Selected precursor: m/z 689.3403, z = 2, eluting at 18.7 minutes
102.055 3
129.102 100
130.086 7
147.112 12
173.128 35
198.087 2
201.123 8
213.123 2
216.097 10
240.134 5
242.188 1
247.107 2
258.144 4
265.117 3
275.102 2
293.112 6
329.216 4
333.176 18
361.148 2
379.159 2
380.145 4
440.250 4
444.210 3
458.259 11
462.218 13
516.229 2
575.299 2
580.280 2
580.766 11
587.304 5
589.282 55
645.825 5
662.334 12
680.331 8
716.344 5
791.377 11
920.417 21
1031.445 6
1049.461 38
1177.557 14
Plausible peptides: {"SLKEEESIEGEK": "99%"}
Chemical formula: C57H96N14O25
Calculated monoisotopic mass: 1376.6671 Da
Precursor error: -0.8 ppm
Share of listed intensity explained: 91%
Measured neutral mass: 1376.666 Da
Residues whose order the peaks leave open: G10-E11
Assignments: 147.112 -> y1 | 333.176 -> y3 | 462.218 -> y4 | 575.299 -> y5 | 662.334 -> y6 | 791.377 -> y7 | 920.417 -> y8 | 1049.461 -> y9 | 1177.557 -> y10 | 589.282 -> y10++ | 645.825 -> y11++ | 201.123 -> b2 | 329.216 -> b3 | 458.259 -> b4 | 587.304 -> b5 | 716.344 -> b6 | 129.102 -> y1-H2O | 130.086 -> y1-NH3 | 258.144 -> y2-H2O | 444.210 -> y4-H2O | 1031.445 -> y9-H2O | 516.229 -> y9-H2O++ | 580.280 -> y10-H2O++ | 580.766 -> y10-NH3++ | 440.250 -> b4-H2O | 173.128 -> a2 | 680.331 -> prec-H2O++ | 242.188 -> int(LK) | 102.055 -> imm(E)

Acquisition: Sample: Homo sapiens. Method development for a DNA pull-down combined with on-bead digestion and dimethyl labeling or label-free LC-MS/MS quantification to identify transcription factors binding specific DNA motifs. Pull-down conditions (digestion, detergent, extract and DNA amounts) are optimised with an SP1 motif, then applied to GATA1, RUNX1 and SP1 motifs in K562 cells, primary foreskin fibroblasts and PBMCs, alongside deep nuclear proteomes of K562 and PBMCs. Experimental condition: strain: K562; treatment: none (nuclear proteome); extract: nuclear extract, FASP digest; method: label-free, SAX fractionation; fraction: SAX pH 4. The technique used to fragment the peptides was HCD.